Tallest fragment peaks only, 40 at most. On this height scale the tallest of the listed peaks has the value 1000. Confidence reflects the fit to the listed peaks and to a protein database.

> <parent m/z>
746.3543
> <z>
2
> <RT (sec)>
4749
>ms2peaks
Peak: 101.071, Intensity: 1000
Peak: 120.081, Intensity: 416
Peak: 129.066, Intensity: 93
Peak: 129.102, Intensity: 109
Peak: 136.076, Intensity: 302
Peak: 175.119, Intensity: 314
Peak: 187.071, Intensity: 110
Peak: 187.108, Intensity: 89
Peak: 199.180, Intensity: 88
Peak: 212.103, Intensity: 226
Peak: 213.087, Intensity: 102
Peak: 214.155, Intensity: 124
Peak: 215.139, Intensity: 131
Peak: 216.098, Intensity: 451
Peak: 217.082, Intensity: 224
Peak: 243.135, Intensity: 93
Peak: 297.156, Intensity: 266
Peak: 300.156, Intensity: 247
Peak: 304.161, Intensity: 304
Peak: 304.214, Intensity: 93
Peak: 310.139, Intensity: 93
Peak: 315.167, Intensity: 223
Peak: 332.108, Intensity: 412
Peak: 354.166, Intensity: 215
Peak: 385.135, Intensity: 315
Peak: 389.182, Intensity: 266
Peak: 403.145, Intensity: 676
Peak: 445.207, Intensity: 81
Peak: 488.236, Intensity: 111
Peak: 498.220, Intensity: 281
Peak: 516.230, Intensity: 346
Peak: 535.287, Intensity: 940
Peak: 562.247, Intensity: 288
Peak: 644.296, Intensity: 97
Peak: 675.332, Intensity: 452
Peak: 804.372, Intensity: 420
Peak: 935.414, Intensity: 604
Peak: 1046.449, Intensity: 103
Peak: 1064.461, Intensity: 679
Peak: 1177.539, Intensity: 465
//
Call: VSQLEMELEEER - 0.99
Modified residues: none
Elemental formula: C61H102N16O25S
Calculated mass: 1490.6923 Da
Mass error: +1.2 ppm
Explained intensity: 45%
Backbone bonds with an ion: 9 of 11
Precursor neutral mass: 1490.694 Da
Matched peaks: 101.071 (immonium Q), 175.119 (y1), 187.108 (b2), 297.156 (b3-H2O), 304.161 (y2), 315.167 (b3), 562.247 (y4), 644.296 (y10-H2O 2+), 675.332 (y5), 804.372 (y6), 935.414 (y7), 1046.449 (y8-H2O), 1064.461 (y8), 1177.539 (y9)

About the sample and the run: The sample originates from Homo sapiens. The sample: material: brain microvessels; extract: tryptic peptides (FASP). Enzyme: trypsin. MS2 spectra: HCD, acquired on Q Exactive HF.